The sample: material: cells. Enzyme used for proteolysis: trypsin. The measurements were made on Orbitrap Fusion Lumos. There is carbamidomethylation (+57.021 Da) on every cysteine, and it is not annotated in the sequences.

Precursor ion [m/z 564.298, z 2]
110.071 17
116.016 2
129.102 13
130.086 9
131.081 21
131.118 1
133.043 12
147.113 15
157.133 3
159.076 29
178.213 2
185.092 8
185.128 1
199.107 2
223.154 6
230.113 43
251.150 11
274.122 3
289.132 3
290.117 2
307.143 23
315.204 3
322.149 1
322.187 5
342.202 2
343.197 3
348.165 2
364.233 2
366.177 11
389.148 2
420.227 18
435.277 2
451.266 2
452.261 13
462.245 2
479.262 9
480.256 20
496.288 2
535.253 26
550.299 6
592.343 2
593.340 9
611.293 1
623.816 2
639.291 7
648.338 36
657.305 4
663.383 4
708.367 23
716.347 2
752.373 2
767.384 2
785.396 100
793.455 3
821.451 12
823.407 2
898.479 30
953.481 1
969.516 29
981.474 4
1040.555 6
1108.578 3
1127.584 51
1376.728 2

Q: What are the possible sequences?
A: SAALHIDLCK [99%]

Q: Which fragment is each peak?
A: 110.071 H immonium; 129.102 y1-18; 130.086 y1-17; 131.081 a2; 133.043 C(cam) immonium; 147.113 y1; 157.133 int(AL-28); 159.076 b2; 185.128 int(AL); 223.154 int(LH-28); 230.113 b3; 251.150 int(LH); 274.122 int(LC); 289.132 y2-18; 290.117 y2-17; 307.143 y2; 315.204 a4; 322.187 int(ALH); 342.202 int(IDL); 343.197 b4; 364.233 int(LHI); 366.177 int(HID); 389.148 int(DLC); 420.227 y3; 452.261 a5; 462.245 b5-18; 479.262 int(LHID); 480.256 b5; 535.253 y4; 593.340 b6; 648.338 y5; 708.367 b7; 767.384 y6-18; 785.396 y6; 793.455 a8; 821.451 b8; 898.479 y7; 953.481 a9; 969.516 y8; 981.474 b9; 1040.555 y9; 1127.584 parent

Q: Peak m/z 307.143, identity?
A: The identity of the m/z 307.143 peak is y2: the last 2 residues (CK), charge 1+.

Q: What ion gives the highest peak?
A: The ion observed at m/z 785.396 is y6. It represents the last 6 residues (HIDLCK), charge 1+.

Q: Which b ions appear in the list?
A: b2, b3, b4, b5, b6, b7, b8 and b9.

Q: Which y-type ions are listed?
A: y1, y2, y3, y4, y5, y6, y7, y8 and y9.